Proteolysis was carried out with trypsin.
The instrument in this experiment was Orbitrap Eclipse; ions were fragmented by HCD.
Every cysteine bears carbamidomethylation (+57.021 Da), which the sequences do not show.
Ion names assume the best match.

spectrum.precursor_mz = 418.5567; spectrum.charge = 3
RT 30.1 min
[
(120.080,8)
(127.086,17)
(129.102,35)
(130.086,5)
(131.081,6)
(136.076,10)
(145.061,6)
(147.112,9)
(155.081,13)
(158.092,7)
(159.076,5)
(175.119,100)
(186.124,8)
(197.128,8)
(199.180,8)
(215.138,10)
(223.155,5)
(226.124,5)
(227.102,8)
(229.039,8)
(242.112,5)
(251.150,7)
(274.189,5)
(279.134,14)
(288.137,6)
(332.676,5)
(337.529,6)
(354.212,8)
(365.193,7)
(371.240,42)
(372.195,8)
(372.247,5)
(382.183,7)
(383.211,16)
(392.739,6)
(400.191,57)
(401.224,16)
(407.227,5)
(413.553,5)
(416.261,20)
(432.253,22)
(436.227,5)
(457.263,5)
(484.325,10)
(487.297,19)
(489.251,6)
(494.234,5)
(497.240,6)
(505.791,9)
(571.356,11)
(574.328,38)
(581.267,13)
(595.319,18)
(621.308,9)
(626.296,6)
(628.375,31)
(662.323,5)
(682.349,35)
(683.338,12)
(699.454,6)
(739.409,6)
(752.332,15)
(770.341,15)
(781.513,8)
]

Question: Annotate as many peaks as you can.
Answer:
y1: 175.119
y2: 274.189
y3: 371.240
y3^2+: 186.124
y4: 484.325
y5: 571.356
y6: 628.375
b4: 400.191
b5: 497.240
b6: 626.296
b8: 770.341
y1-NH3: 158.092
y3-NH3: 354.212
y7-H2O: 739.409
b4-H2O: 382.183
b8-H2O: 752.332
a4: 372.195

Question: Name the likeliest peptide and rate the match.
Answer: RGGEPEGSLPVR (confidence 0.99)
Likely also present: GPSYGLSR [z=2] - b2 155.081, b3 242.112, y4 432.253, y5 595.319, y6 682.349